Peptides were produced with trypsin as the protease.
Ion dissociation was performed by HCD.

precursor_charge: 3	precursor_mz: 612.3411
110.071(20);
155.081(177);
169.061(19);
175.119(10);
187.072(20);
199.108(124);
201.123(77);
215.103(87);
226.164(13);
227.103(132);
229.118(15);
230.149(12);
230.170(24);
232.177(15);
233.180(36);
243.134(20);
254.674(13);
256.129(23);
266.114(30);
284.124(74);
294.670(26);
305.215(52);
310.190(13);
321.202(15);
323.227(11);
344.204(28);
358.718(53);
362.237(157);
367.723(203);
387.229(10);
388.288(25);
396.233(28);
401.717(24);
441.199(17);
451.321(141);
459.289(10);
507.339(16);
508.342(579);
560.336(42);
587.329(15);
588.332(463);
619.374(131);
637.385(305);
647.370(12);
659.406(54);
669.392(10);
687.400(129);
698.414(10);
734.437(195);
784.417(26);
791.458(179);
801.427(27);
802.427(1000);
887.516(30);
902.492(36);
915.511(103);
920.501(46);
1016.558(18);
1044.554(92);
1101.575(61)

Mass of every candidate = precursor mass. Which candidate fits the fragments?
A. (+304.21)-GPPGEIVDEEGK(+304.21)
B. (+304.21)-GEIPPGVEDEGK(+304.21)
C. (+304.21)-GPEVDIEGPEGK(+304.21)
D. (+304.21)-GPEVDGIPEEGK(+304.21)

C

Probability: 99%
Labelled peaks: b5 802.427, y2 508.342, b3 588.332, y3 637.385, y4++ 367.723, y4 734.437, y5 791.458, internal-GP 155.081, b1 362.237, y1 451.321, internal-PE 227.103, y3-H2O 619.374, b4 687.400, internal-PE-CO 199.108, b6 915.511, b7 1044.554, internal-VD 215.103, internal-EV-CO 201.123, internal-EGP 284.124, b8 1101.575, a4 659.406, y4-H2O++ 358.718, intact tag 305.215, y6 920.501, a3 560.336, y6-H2O 902.492, internal-EGP-H2O 266.114, a6 887.516, y5++ 396.233, b5-H2O 784.417, internal-IE 243.134, internal-EG 187.072, internal-EG-H2O 169.061, y7-NH3 1016.558, internal-PEVD 441.199, internal-EV 229.118, y3-H2O++ 310.190, y2++ 254.674, y1++ 226.164, y5-H2O++ 387.229, b2 459.289, b4-H2O 669.392